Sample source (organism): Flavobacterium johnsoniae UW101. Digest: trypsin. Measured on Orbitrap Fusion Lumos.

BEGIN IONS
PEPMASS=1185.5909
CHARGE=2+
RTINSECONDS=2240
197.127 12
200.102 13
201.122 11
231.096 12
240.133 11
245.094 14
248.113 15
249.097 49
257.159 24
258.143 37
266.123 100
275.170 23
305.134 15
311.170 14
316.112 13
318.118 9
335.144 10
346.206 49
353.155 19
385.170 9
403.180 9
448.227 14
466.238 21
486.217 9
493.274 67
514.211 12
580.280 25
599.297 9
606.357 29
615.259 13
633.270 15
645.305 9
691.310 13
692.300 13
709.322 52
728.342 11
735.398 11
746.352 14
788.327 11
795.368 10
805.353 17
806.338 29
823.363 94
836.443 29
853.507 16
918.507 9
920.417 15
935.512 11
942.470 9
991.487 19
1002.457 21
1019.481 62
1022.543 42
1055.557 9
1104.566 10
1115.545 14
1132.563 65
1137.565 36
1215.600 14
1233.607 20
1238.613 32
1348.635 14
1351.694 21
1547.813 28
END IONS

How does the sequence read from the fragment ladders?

The 2+ precursor ion, m/z 1185.5909, has neutral mass 2369.167 Da.

In the y series, reading runs from the C-terminus and begins at water plus a proton (19.018):
y2 275.170: +256.152 = a gap (could be K + Q, in either order)
y3 346.206: +71.036 = A
y4 493.274: +147.068 = F
y5 606.357: +113.083 = L/I
y6 735.398: +129.041 = E
y7 836.443: +101.045 = T
y8 935.512: +99.069 = V
y9 1022.543: +87.031 = S
y10 1137.565: +115.022 = possibly D
y11 1238.613: +101.048 = T
y12 1351.694: +113.081 = L/I
y14 1547.813: +196.119 = a gap (could be P + V, in either order)
Interval from the last y ion to the full peptide (MH+): 822.36 = a gap (residues unknown)

Starting from a proton (1.007), the b series reads from the N-terminus:
b2 266.123: +265.116 = a gap (could be H + Q, in either order)
b3 353.155: +87.032 = S
b4 466.238: +113.083 = L/I
b5 580.280: +114.042 = N
b6 709.322: +129.042 = E
b7 823.363: +114.041 = N
b8 920.417: +97.054 = P
b9 1019.481: +99.064 = V
b10 1132.563: +113.082 = L/I
b11 1233.607: +101.044 = T
b12 1348.635: +115.028 = possibly D

What the steps support is <265.116>SLNENPVLT<115.028>SVTELFA<256.152>; they leave the rest open. Mass does not tell L from I, so L stands for either.

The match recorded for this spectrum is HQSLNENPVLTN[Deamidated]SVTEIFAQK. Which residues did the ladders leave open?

Gap 265.116 -> HQ (265.117)
Gap 115.028 -> N[Deamidated] (115.027)
Gap 256.152 -> QK (256.154)
Whole peptide: calculated 2369.186 Da, measured 2369.167.

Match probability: 99%
Peak assignments:
- 197.127: int PV
- 200.102: int AQ
- 201.122: int SL
- 231.096: int TE
- 248.113: b2-H2O
- 249.097: b2-NH3
- 257.159: y2-H2O
- 258.143: y2-NH3
- 266.123: b2
- 275.170: y2
- 311.170: int NPV
- 335.144: b3-H2O
- 346.206: y3
- 353.155: b3
- 403.180: int TN[Deamidated]SV
- 448.227: b4-H2O
- 466.238: b4
- 493.274: y4
- 580.280: b5
- 606.357: y5
- 691.310: b6-H2O
- 692.300: b6-NH3
- 709.322: b6
- 735.398: y6
- 795.368: a7
- 805.353: b7-H2O
- 806.338: b7-NH3
- 823.363: b7
- 836.443: y7
- 920.417: b8
- 935.512: y8
- 991.487: a9
- 1002.457: b9-NH3
- 1019.481: b9
- 1022.543: y9
- 1104.566: a10
- 1115.545: b10-NH3
- 1132.563: b10
- 1137.565: y10
- 1215.600: b11-H2O
- 1233.607: b11
- 1238.613: y11
- 1348.635: b12
- 1351.694: y12
- 1547.813: y14